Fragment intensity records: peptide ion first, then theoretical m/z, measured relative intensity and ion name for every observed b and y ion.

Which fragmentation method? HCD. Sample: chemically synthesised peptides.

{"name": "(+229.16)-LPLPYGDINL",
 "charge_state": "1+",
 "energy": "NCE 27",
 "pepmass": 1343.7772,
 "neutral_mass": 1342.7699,
 "ions": {"246.145": [1.0, "y2"],"343.254": [50.0, "b1"],"440.307": [9.0, "b2"],"531.277": [1.0, "y5"],"553.391": [95.0, "b3"],"650.444": [2.0, "b4"],"694.341": [1.0, "y6"],"791.393": [80.0, "y7"],"813.507": [22.0, "b5"],"870.529": [6.0, "b6"],"904.477": [4.0, "y8"],"985.556": [63.0, "b7"],"1001.530": [100.0, "y9"],"1098.640": [24.0, "b8"],"1212.683": [17.0, "b9"]}}

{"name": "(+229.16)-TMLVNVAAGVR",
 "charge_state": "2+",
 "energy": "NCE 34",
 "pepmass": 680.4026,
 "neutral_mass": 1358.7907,
 "ions": {"175.119": [100.0, "y1"],"274.187": [4.0, "y2"],"331.218": [85.0, "b1"],"402.246": [15.0, "y4"],"462.258": [60.0, "b2"],"473.283": [15.0, "y5"],"572.352": [16.0, "y6"],"575.342": [67.0, "b3"],"674.411": [60.0, "b4"],"686.394": [38.0, "y7"],"785.463": [44.0, "y8"],"788.454": [68.0, "b5"],"887.522": [35.0, "b6"],"898.547": [32.0, "y9"],"958.559": [27.0, "b7"],"1029.596": [64.0, "b8"],"1086.618": [22.0, "b9"],"1185.686": [12.0, "b10"]}}

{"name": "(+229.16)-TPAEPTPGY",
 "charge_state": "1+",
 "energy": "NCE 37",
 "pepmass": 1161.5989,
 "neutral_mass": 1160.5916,
 "ions": {"182.081": [2.0, "y1"],"239.103": [4.0, "y2"],"331.218": [100.0, "b1"],"336.155": [94.0, "y3"],"428.271": [3.0, "b2"],"437.203": [10.0, "y4"],"499.308": [46.0, "b3"],"534.256": [7.0, "y5"],"628.350": [79.0, "b4"],"725.403": [12.0, "b5"],"826.451": [10.0, "b6"],"831.388": [3.0, "y8"],"980.525": [1.0, "b8"]}}

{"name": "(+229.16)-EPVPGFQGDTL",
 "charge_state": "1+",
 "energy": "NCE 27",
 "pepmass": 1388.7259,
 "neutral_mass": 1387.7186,
 "ions": {"359.213": [25.0, "b1"],"456.266": [4.0, "b2"],"533.257": [3.0, "y5"],"555.334": [83.0, "b3"],"652.387": [2.0, "b4"],"680.325": [1.0, "y6"],"709.408": [6.0, "b5"],"834.399": [100.0, "y8"],"856.477": [16.0, "b6"],"933.468": [1.0, "y9"],"984.535": [17.0, "b7"],"1030.520": [43.0, "y10"],"1041.557": [4.0, "b8"],"1156.584": [31.0, "b9"],"1257.631": [8.0, "b10"]}}

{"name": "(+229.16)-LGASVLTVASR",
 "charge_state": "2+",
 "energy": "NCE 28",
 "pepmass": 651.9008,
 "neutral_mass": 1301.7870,
 "ions": {"175.119": [49.0, "y1"],"262.151": [8.0, "y2"],"333.188": [7.0, "y3"],"343.254": [100.0, "b1"],"400.276": [16.0, "b2"],"432.257": [6.0, "y4"],"471.313": [20.0, "b3"],"533.304": [9.0, "y5"],"558.345": [11.0, "b4"],"646.388": [13.0, "y6"],"657.413": [20.0, "b5"],"745.457": [7.0, "y7"],"770.497": [19.0, "b6"],"832.489": [17.0, "y8"],"871.545": [16.0, "b7"],"903.526": [10.0, "y9"],"960.547": [65.0, "y10"],"970.613": [16.0, "b8"],"1041.651": [14.0, "b9"]}}

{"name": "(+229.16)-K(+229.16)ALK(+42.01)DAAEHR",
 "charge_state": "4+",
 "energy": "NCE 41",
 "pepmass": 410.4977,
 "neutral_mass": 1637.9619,
 "ions": {"156.593": [4.0, "y2(2+)"],"175.119": [64.0, "y1"],"294.218": [15.0, "b1(2+)"],"312.178": [40.0, "y2"],"329.736": [39.0, "b2(2+)"],"386.278": [37.0, "b3(2+)"],"441.220": [22.0, "y3"],"471.331": [17.0, "b4(2+)"],"512.258": [29.0, "y4"],"528.845": [100.0, "b5(2+)"],"564.363": [5.0, "b6(2+)"],"583.295": [10.0, "y5"],"698.322": [5.0, "y6"]}}

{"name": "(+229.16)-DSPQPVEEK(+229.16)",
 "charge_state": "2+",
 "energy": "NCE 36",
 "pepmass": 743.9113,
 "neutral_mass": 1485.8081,
 "ions": {"345.197": [61.0, "b1"],"376.276": [35.0, "y1"],"415.745": [3.0, "y5(2+)"],"432.229": [56.0, "b2"],"505.318": [30.0, "y2"],"634.361": [23.0, "y3"],"657.341": [55.0, "b4"],"733.429": [4.0, "y4"],"830.482": [100.0, "y5"],"853.462": [13.0, "b6"],"958.541": [5.0, "y6"],"982.504": [17.0, "b7"],"1055.593": [46.0, "y7"],"1111.547": [15.0, "b8"],"1142.625": [39.0, "y8"]}}

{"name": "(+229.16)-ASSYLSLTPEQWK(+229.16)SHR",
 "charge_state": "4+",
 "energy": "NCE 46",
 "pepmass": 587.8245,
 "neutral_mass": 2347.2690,
 "ions": {"175.119": [48.0, "y1"],"200.109": [2.0, "y3(2+)"],"301.207": [21.0, "b1"],"312.178": [7.0, "y2"],"378.738": [2.0, "y4(2+)"],"388.239": [32.0, "b2"],"399.210": [7.0, "y3"],"432.905": [1.0, "y8(3+)"],"471.777": [7.0, "y5(2+)"],"475.271": [100.0, "b3"],"535.806": [15.0, "y6(2+)"],"600.328": [11.0, "y7(2+)"],"638.335": [87.0, "b4"],"648.854": [38.0, "y8(2+)"],"699.378": [7.0, "y9(2+)"],"751.419": [22.0, "b5"],"755.920": [1.0, "y10(2+)"],"756.468": [4.0, "y4"],"799.436": [3.0, "y11(2+)"],"838.451": [13.0, "b6"],"942.547": [3.0, "y5"],"1070.606": [2.0, "y6"],"1199.648": [2.0, "y7"],"1296.701": [3.0, "y8"]}}

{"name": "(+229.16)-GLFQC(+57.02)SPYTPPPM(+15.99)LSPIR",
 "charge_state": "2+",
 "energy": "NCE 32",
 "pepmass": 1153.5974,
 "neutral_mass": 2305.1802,
 "ions": {"175.119": [31.9, "y1"],"287.192": [37.7, "b1"],"288.203": [2.9, "y2"],"385.256": [31.9, "y3"],"400.276": [84.1, "b2"],"472.288": [24.6, "y4"],"512.286": [1.4, "y9(2+)"],"547.344": [84.1, "b3"],"585.372": [13.0, "y5"],"675.403": [81.2, "b4"],"829.460": [5.8, "y7"],"835.433": [71.0, "b5"],"922.465": [98.5, "b6"],"926.513": [11.6, "y8"],"1023.566": [75.3, "y9"],"1124.613": [10.1, "y10"],"1182.582": [33.3, "b8"],"1283.629": [100.0, "b9"],"1384.729": [14.5, "y12"],"1471.761": [5.8, "y13"]}}

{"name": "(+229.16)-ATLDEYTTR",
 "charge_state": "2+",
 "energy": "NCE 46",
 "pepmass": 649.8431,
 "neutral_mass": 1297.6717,
 "ions": {"175.119": [82.0, "y1"],"276.167": [19.0, "y2"],"301.207": [46.0, "b1"],"377.214": [9.0, "y3"],"402.255": [44.0, "b2"],"515.339": [20.0, "b3"],"540.278": [24.0, "y4"],"630.366": [100.0, "b4"],"669.320": [34.0, "y5"],"759.409": [37.0, "b5"],"784.347": [4.0, "y6"],"897.431": [2.0, "y7"],"922.472": [3.0, "b6"],"998.479": [3.0, "y8"]}}